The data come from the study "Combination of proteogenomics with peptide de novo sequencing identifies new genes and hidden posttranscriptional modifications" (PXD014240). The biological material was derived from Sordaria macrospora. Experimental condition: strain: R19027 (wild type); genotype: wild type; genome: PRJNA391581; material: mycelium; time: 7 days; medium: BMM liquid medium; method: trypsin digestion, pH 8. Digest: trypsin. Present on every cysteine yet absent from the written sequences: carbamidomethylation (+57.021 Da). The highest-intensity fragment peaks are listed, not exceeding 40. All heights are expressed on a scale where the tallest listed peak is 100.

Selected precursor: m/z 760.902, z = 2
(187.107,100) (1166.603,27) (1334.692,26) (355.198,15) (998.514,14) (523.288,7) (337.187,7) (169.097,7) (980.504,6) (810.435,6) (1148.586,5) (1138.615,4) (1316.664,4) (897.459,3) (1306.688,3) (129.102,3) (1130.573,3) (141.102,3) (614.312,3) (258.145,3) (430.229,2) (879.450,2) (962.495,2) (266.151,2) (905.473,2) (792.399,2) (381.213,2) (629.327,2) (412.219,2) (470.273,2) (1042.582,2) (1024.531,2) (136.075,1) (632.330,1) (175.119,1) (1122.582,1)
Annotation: y2 = 187.107 | y3 = 258.145 | y4 = 355.198 | y6 = 523.288 | b4 = 430.229 | b6 = 614.312 | b8 = 810.435 | b9 = 897.459 | b10 = 998.514 | b12 = 1166.603 | b13²⁺ = 632.330 | b14 = 1334.692 | y2-H2O = 169.097 | y4-H2O = 337.187 | b4-H2O = 412.219 | b9-H2O = 879.450 | b10-H2O = 980.504 | b12-H2O = 1148.586 | a12 = 1138.615 | internal-PAP = 266.151 | internal-PSPV = 381.213
Interpretation: KAETPSPVSTPAPAPA [0.99]
Modifications: none
Monoisotopic mass: 1519.7882 Da
Bonds covered: 8 of 15
From protein: Eukaryotic translation initiation factor 5B (SMACR_01718, A0A8S9A5E6)
Position in protein: 195-210
Protein's organism: Sordaria macrospora
Observed mass: 1519.789 Da
Stretches of unproven order: K1-T4, P5-S6, P7-V8, P11-A12, P15-A16